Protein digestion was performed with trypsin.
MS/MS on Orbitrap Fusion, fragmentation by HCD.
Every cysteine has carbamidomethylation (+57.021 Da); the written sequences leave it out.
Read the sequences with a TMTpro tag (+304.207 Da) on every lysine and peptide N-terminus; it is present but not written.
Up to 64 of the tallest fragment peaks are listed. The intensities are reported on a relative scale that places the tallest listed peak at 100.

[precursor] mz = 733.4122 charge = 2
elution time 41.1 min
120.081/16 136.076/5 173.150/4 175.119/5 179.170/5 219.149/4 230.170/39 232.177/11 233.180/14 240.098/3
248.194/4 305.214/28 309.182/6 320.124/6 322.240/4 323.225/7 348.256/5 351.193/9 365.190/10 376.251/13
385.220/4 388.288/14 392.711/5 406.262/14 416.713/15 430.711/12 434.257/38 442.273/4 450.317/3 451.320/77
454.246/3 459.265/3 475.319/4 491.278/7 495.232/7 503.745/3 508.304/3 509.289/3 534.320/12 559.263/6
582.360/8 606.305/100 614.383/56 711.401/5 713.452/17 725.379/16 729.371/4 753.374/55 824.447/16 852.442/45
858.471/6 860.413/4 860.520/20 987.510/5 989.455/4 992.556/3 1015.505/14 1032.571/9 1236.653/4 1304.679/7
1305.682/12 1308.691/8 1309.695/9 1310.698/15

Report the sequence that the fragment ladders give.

The precursor sits at m/z 733.4122 with charge 2+, so the neutral mass is 1464.810 Da.

The y ladder begins at 19.018 (water plus a proton) and is read from the C-terminus:
y1 451.320: +432.302 = K(+304.21)
y2 614.383: +163.063 = Y
y3 713.452: +99.069 = V
y4 860.520: +147.068 = F
y6 1032.571: +172.051 = maybe D + G; order not shown
From the last y ion to the intact peptide (MH+): 433.25 = E with the terminal +304.21

From a start of one proton (1.007), the b ions read from the N-terminal end:
b1 434.257: +433.250 = E with the terminal +304.21
b2 491.278: +57.021 = G
b3 606.305: +115.027 = D
b4 753.374: +147.069 = F
b5 852.442: +99.068 = V
b6 1015.505: +163.063 = Y
End of the b ladder to MH+ - H2O: 432.30 = K(+304.21)

The matching peptide is EGDFVYK; 1464.811 Da is its calculated mass.

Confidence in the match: 99%
Interpreted peaks: imm. F (120.08); imm. Y (136.08); cleaved tag (305.21); internal GDF (320.12); a1 (406.26); b1 (434.26); y1 (451.32); b2 (491.28); b3 (606.31); y2 (614.38); y3 (713.45); a4 (725.38); b4 (753.37); a5 (824.45); b5 (852.44); y4 (860.52); a6 (987.51); b6 (1015.51); y6 (1032.57)